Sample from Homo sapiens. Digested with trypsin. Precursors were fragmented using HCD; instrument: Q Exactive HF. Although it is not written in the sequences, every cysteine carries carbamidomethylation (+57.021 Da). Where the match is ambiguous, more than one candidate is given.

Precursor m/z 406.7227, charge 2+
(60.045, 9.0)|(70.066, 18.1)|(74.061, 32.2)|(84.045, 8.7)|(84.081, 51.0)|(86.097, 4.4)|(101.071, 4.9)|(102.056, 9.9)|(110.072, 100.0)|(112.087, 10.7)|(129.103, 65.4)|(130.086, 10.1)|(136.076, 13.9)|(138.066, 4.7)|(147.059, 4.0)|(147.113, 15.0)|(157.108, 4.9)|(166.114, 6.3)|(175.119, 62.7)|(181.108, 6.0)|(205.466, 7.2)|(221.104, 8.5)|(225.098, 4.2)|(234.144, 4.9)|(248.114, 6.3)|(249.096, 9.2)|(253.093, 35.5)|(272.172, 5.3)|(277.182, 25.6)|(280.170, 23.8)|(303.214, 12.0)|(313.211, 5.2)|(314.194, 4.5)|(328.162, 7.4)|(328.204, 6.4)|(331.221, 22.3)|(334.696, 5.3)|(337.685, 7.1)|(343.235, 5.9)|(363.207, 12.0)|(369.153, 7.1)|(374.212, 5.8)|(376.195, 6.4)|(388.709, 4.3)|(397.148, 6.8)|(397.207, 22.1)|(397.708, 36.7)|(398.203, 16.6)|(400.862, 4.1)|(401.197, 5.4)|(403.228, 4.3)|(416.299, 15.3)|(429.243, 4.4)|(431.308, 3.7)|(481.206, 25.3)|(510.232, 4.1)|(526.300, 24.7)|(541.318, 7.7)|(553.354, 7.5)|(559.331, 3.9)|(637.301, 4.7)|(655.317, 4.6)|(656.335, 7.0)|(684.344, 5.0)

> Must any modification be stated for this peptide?
No modifications to list.

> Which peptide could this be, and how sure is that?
{"SGDHLKR": "99%"}

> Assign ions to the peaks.
110.072 (immonium H), 175.119 (y1), 84.081 (immonium K-NH3), 277.182 (y4++), 416.299 (y3), 303.214 (y2), 363.207 (y6++), 112.087 (immonium R-NH3), 60.045 (a1), 553.354 (y4), 369.153 (a4), 397.148 (b4), 334.696 (y5++), 157.108 (y1-H2O), 86.097 (immonium L/I), 510.232 (b5)